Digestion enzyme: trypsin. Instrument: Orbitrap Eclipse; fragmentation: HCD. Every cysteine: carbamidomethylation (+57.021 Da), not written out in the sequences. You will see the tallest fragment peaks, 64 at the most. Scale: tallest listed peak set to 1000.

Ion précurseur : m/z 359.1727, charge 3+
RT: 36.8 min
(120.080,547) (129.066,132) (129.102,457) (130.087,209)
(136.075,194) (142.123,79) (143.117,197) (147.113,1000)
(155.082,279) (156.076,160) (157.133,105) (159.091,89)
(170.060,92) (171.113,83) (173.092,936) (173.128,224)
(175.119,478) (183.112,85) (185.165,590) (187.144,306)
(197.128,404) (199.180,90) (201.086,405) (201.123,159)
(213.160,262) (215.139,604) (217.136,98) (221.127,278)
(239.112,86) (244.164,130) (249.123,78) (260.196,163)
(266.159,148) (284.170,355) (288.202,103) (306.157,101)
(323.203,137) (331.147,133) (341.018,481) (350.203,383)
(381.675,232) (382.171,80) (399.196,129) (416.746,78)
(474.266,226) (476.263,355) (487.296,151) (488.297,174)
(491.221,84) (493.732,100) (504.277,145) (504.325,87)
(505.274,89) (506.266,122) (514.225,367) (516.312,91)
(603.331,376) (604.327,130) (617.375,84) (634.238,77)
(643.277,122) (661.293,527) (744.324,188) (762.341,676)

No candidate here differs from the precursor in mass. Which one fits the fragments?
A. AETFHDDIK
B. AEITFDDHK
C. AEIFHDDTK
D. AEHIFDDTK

AEITFDDHK, candidate B. Count of matched b and y ions: 3 for A, 9 for B, 4 for C and 2 for D.

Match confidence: 99%
Identified fragments:
| m/z | ion |
|---|---|
| 120.080 | F immonium |
| 129.102 | y1-H2O |
| 130.087 | y1-NH3 |
| 147.113 | y1 |
| 173.092 | a2 |
| 201.086 | b2 |
| 266.159 | y2-H2O |
| 284.170 | y2 |
| 331.147 | y5++ |
| 381.675 | y6++ |
| 382.171 | y3-NH3 |
| 399.196 | y3 |
| 493.732 | y8-H2O++ |
| 514.225 | y4 |
| 643.277 | y5-H2O |
| 661.293 | y5 |
| 744.324 | y6-H2O |
| 762.341 | y6 |